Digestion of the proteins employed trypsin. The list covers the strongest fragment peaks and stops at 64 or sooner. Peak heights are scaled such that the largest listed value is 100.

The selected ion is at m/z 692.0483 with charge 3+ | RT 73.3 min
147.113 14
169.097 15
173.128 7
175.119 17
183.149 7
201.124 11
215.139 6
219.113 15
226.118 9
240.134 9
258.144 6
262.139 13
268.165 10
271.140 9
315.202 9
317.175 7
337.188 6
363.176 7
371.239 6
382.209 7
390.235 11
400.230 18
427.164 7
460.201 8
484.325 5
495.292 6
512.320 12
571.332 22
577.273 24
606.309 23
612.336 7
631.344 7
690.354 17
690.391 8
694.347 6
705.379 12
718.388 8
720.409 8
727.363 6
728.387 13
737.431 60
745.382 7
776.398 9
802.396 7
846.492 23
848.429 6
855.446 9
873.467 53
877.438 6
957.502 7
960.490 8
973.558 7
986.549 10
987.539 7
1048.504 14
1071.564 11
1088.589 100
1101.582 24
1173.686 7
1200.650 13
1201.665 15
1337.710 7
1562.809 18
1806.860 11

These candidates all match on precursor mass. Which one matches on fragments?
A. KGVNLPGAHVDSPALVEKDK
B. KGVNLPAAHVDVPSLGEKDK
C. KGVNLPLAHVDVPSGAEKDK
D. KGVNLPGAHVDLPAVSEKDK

Choose D, KGVNLPGAHVDLPAVSEKDK.

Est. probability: 99%
Peaks accounted for: 147.113 is y1+ +K, 262.139 is y2+ +D, 390.235 is y3+ +K, 606.309 is y5+ +SE, 705.379 is y6+ +V, 873.467 is y8+ +PA, 986.549 is y9+ +L, 1101.582 is y10+ +D, 1200.650 is y11+ +V, 1337.710 is y12+ +H, 1562.809 is y15+ +PGA, 512.320 is b5+, 737.431 is b8+ +PGA, 973.558 is b10+ +HV, 1088.589 is b11+ +D, 1201.665 is b12+ +L, 169.097 is b2-NH3+, 268.165 is b3-NH3+, 382.209 is b4-NH3+, 495.292 is b5-NH3+, 720.409 is b8-NH3+, 1071.564 is b11-NH3+, 484.325 is a5+, 226.118 is internal PGA, 240.134 is internal EK-H2O, 258.144 is internal EK, 271.140 is internal GVN, 363.176 is internal PGAH, 460.201 is internal SEKD, 577.273 is internal PGAHVD, 612.336 is internal PAVSEK